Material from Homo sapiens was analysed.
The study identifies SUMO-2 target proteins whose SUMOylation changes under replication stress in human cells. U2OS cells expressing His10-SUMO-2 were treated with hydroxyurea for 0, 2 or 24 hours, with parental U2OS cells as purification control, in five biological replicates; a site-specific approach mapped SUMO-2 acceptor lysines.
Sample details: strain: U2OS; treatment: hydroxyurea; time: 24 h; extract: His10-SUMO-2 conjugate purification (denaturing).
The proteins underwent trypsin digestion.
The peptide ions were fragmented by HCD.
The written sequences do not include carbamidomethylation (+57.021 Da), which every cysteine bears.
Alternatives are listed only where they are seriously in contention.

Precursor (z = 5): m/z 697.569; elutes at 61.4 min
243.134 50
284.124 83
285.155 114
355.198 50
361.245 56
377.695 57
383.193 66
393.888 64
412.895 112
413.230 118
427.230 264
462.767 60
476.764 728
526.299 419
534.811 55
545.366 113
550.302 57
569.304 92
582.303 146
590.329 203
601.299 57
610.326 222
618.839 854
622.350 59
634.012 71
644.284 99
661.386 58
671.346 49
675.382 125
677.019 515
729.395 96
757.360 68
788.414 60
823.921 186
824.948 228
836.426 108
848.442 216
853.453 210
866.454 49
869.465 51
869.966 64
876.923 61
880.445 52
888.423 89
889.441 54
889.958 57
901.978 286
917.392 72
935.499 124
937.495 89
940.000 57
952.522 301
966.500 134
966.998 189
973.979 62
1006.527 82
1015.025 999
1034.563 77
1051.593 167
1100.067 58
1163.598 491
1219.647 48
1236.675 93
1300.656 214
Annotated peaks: 361.245: y3 +TLK, 545.366: y5 +LA, 937.495: y8 +NYD, 1163.598: y10 +PE, 582.303: y10++, 1300.656: y11 +H, 788.414: y13++ +FK, 901.978: y16++ +GVA, 966.500: y17++ +E, 1015.025: y18++ +P, 677.019: y18+++, 284.124: PEG internal, 285.155: VQG internal, 383.193: PEGV internal, 413.230: FKH internal, 601.299: PEGVAF internal, 966.998: y17++ iso1
Peptide call: [Acetyl]-M[Oxidation]LRDQSAVVVQGLPEGVAFKHPENYDLATLK
Probability: 0.90
Not ruled out: -
Modifications: acetylation on the N-terminus and oxidation on M1 | Calculated mass: 3482.7868 Da | Matched intensity: 37% | Backbone bonds with an ion: 9 of 30 | Precursor neutral mass: 3482.809 Da | Residues the ladder does not order: M1-L13, G16-A18, F19-K20, P22-E23, N24-D26, L27-A28, T29-K31